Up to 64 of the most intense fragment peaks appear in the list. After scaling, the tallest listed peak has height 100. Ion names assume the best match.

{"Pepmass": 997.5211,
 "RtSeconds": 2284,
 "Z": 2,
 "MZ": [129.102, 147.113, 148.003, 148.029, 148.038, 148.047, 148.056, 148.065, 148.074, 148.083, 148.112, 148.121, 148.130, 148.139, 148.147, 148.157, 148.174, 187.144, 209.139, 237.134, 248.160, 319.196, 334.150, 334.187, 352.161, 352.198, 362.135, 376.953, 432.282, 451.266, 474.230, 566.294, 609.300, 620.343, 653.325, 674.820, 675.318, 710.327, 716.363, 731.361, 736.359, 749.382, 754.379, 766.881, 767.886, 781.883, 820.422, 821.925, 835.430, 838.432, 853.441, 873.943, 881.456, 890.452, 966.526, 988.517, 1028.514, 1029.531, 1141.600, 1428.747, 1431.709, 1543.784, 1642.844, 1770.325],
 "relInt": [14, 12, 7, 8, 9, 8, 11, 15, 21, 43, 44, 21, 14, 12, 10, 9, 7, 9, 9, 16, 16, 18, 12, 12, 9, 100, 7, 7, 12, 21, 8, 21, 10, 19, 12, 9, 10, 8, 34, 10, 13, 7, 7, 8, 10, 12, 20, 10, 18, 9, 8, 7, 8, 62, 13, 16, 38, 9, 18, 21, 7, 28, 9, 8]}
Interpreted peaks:
352.198  b3
890.452  y17++
1028.514  y10
716.363  b14++
1543.784  y15
1428.747  y14
451.266  b4
566.294  b5
820.422  y8
620.343  y6
319.196  y3
1141.600  y11
835.430  b8-H2O
248.160  y2
988.517  precursor-H2O++
237.134  internal HV
129.102  y1-H2O
966.526  b9
736.359  b7-H2O
781.883  b15++
334.187  b3-H2O
653.325  b6
432.282  y4
147.113  y1
821.925  y16++
209.139  internal HV-CO
187.144  a2
352.161  internal HVD
838.432  b16++
1642.844  y16
881.456  y17-H2O++
853.441  b8
1431.709  b14
749.382  y7
754.379  b7
873.943  b17++
Hits:
* TIHVDSTVLHAAEGMLATK (0.99)
Modified residues: none
Molecular formula: C86H144N24O28S
Monoisotopic mass: 1993.0303 Da
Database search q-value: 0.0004
Precursor neutral mass: 1993.028 Da
Order not fixed by the main ion series: T1-I2, H10-A11

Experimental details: The protein sample was treated with trypsin for digestion. Instrument | Orbitrap Fusion.